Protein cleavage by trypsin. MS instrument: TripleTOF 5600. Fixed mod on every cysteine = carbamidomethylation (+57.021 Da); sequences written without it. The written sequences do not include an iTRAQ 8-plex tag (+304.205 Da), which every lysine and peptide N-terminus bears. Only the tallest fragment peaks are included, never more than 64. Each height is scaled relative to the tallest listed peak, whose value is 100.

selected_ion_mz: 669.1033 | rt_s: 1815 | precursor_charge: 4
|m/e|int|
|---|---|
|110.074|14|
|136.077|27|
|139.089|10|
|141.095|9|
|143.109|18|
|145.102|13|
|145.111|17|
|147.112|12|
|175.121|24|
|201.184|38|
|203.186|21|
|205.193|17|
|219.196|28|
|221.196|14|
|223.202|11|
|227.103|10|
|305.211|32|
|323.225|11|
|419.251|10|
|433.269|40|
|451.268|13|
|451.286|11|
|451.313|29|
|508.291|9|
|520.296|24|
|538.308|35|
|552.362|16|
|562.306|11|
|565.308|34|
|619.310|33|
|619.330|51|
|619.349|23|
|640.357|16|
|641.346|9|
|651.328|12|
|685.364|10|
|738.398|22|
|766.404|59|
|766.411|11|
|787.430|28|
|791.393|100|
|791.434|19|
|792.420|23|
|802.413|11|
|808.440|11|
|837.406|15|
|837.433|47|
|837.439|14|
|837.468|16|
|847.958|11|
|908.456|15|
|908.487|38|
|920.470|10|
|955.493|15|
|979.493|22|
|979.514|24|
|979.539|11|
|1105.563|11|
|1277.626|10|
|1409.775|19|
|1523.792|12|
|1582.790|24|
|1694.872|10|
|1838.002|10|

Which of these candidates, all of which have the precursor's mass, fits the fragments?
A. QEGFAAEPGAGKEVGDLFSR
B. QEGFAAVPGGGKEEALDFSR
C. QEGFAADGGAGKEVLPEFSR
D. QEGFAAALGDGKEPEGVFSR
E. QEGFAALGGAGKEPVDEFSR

QEGFAAALGDGKEPEGVFSR, option D. The b and y ion matches total 7 for A, 8 for B, 7 for C, 14 for D and 7 for E.

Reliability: 0.99
Ion assignments:
ion	m/z
y1	175.121
whole tag	305.211
b1	433.269
y4	508.291
b2	562.306
y5	565.308
b3	619.330
b4	766.404
y7	791.393
b5	837.439
y13++	847.958
b6	908.487
b7	979.514
y10	1409.775
y13	1694.872